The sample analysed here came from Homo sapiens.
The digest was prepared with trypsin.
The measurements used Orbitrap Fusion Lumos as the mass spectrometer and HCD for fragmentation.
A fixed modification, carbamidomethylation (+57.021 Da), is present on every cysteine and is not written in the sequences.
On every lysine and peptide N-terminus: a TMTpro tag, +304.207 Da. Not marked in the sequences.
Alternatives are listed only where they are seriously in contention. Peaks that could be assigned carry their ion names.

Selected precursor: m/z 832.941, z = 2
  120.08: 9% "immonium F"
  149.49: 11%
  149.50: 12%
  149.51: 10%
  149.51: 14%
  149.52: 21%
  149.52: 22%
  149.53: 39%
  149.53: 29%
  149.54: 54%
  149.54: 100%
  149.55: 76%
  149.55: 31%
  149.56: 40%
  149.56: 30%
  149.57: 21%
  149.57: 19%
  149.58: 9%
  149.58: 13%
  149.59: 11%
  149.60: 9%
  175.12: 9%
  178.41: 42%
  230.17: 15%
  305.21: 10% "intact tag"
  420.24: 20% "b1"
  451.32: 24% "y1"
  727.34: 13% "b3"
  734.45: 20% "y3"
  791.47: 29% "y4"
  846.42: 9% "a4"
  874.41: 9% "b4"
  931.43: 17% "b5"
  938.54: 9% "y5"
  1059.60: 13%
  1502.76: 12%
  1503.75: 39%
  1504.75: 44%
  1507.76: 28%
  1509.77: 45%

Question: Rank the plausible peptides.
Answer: DFCFGPWK (prob. 99%)

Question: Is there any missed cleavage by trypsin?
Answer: No.

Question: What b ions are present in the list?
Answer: b1, b3, b4 and b5.

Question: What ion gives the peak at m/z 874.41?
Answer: The ion b4 accounts for m/z 874.41: the first 4 residues (DFCF), charge 1+.

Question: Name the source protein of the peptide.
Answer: TIP41-like protein (TIPRL, O75663), residues 12 to 19.